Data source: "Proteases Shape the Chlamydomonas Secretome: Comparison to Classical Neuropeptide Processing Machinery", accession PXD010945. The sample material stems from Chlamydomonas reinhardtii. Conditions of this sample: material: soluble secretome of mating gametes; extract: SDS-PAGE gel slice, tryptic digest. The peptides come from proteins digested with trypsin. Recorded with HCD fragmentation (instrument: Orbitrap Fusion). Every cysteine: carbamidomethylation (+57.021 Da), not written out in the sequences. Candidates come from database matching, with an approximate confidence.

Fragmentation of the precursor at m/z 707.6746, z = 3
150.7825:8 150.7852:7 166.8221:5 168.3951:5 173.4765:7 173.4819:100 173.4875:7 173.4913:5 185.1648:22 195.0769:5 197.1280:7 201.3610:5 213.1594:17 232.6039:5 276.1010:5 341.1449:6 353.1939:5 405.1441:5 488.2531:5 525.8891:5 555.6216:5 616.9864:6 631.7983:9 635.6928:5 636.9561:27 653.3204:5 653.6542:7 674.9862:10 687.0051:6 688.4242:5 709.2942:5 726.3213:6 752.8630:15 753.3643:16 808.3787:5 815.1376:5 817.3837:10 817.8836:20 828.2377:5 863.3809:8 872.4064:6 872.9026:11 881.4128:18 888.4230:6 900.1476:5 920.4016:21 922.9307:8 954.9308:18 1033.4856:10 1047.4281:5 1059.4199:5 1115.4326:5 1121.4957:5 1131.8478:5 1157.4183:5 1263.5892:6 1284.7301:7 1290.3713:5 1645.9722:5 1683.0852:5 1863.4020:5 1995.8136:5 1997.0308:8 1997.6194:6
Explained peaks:
  185.1648 a2
  213.1594 b2
  405.1441 internal-M(+15.99)QE
  488.2531 b4
  631.7983 y10++
  636.9561 y15+++
  709.2942 y5-NH3
  726.3213 y5
  752.8630 y12++
  753.3643 y12++ isotope
  808.3787 y13-H2O++
  817.3837 y13++
  863.3809 y6
  872.4064 y14-H2O++
  872.9026 y14-NH3++
  881.4128 y14++
  920.4016 y7
  922.9307 y15-CH4SO++
  954.9308 y15++
  1033.4856 y8
Possible identities:
  VLM(+15.99)QELETQLGHGW(+31.99)FER (prob. 85%)
  something else (prob. 15%)
Modified residues: oxidation on M3 and dioxidation on W14; Calculated mass: 2119.9997 Da; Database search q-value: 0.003; Measured neutral mass: 2120.002 Da; Residues whose order the peaks leave open: V1-L2, L6-E7, T8-Q9, G13-R17